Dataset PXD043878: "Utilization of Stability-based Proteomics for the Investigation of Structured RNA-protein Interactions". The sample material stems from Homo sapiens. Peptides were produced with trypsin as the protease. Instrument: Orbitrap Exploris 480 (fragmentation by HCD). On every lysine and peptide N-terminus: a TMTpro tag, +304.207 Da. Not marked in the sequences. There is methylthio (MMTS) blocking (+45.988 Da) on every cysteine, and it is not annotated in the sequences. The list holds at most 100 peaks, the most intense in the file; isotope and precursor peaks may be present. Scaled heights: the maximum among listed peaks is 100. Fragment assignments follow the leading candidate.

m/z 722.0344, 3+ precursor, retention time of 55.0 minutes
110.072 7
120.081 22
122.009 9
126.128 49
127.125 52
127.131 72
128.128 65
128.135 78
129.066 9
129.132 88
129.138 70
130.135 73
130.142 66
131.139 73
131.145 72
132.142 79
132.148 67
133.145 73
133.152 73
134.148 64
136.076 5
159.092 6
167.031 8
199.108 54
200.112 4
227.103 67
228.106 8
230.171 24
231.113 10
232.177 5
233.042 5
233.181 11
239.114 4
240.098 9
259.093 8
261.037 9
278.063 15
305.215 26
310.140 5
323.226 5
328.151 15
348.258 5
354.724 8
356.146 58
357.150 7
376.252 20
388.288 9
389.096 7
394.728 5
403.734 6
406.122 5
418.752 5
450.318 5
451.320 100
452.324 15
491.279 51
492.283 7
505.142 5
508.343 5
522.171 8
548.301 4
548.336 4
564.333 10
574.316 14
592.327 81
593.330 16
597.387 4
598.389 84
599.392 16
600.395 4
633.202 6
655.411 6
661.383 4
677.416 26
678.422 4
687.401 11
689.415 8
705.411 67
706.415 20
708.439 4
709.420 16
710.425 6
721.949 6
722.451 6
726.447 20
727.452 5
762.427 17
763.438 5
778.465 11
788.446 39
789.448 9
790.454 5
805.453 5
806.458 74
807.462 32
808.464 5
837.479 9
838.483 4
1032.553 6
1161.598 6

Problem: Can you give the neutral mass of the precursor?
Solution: 2163.081 Da, obtained as 3 × (m/z − 1.00728).

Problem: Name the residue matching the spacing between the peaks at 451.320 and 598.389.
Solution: With a residue mass of 147.068, phenylalanine (F) matches the gap of 147.069.

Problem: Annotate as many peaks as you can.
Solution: y1+ 451.320, y2+ 598.389, y3+ 726.447, b1+ 376.252, b2+ 491.279, b3+ 592.327, b4+ 705.411, b5+ 806.458, b7+ 1032.553, b8+ 1161.598, y3-H2O+ 708.439, y3-NH3+ 709.420, y4-NH3+ 837.479, b3-H2O+ 574.316, b4-H2O+ 687.401, b5-H2O+ 788.446, a1+ 348.258, a3+ 564.333, a4+ 677.416, a5+ 778.465, int. TP 199.108, int. PE 227.103, int. EE 259.093, int. CQ 278.063, int. TPE-H2O 310.140, int. TPE 328.151, int. PEE 356.146, int. CQQ 406.122, int. PEEC 505.142, int. PEECQ 633.202, imm(F) 120.081, intact tag 305.215, reporter 126.128, reporter 127.125, reporter 127.131, reporter 128.128, reporter 128.135, reporter 129.132, reporter 129.138, reporter 130.135, reporter 130.142, reporter 131.139, reporter 131.145, reporter 132.142, reporter 132.148, reporter 133.145, reporter 133.152, reporter 134.148, int. TP iso1 200.112, int. PE iso1 228.106, int. PEE iso1 357.150, y1+ iso1 452.324, b2+ iso1 492.283, b3+ iso1 593.330, y2+ iso1 599.392, y2+ iso2 600.395, a4+ iso1 678.422, b4+ iso1 706.415, y3-NH3+ iso1 710.425, y3+ iso1 727.452, b5-H2O+ iso1 789.448, b5-H2O+ iso2 790.454, b5+ iso1 807.462, b5+ iso2 808.464, y4-NH3+ iso1 838.483

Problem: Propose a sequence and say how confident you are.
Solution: ADTLTPEECQQFK
Reliability: 0.99